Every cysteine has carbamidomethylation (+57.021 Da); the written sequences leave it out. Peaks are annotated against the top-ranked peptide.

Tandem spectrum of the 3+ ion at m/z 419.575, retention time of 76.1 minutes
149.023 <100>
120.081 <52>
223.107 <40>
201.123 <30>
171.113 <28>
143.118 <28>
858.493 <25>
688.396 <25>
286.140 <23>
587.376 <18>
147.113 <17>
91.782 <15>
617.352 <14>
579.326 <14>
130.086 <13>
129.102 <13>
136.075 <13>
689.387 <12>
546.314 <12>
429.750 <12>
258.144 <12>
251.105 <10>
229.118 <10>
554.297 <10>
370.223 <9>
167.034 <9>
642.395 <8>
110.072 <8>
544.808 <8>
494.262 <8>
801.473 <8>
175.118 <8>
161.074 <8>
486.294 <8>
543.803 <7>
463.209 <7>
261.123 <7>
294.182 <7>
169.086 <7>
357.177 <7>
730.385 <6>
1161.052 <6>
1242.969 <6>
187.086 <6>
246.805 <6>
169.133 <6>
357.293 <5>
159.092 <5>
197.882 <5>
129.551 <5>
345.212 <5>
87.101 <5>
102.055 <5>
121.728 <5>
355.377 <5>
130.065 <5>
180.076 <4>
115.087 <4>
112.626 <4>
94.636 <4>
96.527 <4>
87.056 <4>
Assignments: 147.11 y1+ +K, 546.31 y4+ +WGR, 617.35 y5+ +A, 688.40 y6+ +A, 801.47 y7+ +L, 858.49 y8+ +G, 429.75 y8++, 486.29 y9++ +I, 543.80 y10++ +D, 579.33 y11++ +A, 171.11 b2+ +VA, 286.14 b3+ +D, 129.10 y1-H2O+, 130.09 y1-NH3+, 143.12 a2+, 258.14 a3+, 357.18 ADIG internal, 159.09 imm W
Peptide call: VADIGLAAWGRK - 99%
Elemental formula: C57H93N17O15
Calculated monoisotopic mass: 1255.7037 Da
Intensity explained: 35%
Bond coverage: 9 of 11
Measured neutral mass: 1255.703 Da
Residues whose order the peaks leave open: W9-R11

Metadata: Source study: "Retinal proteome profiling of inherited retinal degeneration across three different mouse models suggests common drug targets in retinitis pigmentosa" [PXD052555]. The material is from Mus musculus. Sample details: material: retina; genotype: Pde6b rd10 homozygous; health: retinitis pigmentosa model; time: postnatal day 38; setting: dark rearing to postnatal day 28, then cyclic light rearing for 9 days; sex: female. Protease used: trypsin. The instrument in this experiment was Q Exactive; ions were fragmented by HCD.